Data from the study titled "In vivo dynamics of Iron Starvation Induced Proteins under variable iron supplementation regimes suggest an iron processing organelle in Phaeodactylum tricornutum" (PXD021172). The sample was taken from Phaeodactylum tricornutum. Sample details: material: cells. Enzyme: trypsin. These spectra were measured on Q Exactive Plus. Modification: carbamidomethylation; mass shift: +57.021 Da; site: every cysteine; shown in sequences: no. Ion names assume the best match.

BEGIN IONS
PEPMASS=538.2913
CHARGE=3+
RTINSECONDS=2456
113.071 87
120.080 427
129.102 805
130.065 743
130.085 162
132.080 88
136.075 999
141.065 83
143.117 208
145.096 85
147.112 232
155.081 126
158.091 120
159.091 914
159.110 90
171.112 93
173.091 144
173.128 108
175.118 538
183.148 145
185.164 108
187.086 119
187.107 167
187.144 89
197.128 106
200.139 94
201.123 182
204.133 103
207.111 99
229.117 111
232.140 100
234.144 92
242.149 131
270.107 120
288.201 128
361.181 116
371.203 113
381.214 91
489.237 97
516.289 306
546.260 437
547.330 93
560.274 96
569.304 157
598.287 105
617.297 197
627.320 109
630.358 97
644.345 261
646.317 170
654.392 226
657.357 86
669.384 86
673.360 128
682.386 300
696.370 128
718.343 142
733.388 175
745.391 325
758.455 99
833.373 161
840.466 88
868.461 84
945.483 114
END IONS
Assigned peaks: y1 +R 175.12, y2 +I 288.20, y4 +NN 516.29, y5 +Q 644.35, y6 +T 745.39, b3 +DVR 371.20, b5 +PT 569.30, b6 +L 682.39, b7 +W 868.46, y1-NH3 158.09, y5-NH3 627.32, a2 187.11, a6 654.39, a7 840.47, W immonium 159.09
Peptide call: DVRPTLWTQNNIR
ID confidence: 0.99
Modifications: none
Molecular formula: C70H113N23O21
Calculated monoisotopic mass: 1611.8481 Da
Mass error: +2.4 ppm
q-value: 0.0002
Species: Phaeodactylum tricornutum
Neutral mass: 1611.852 Da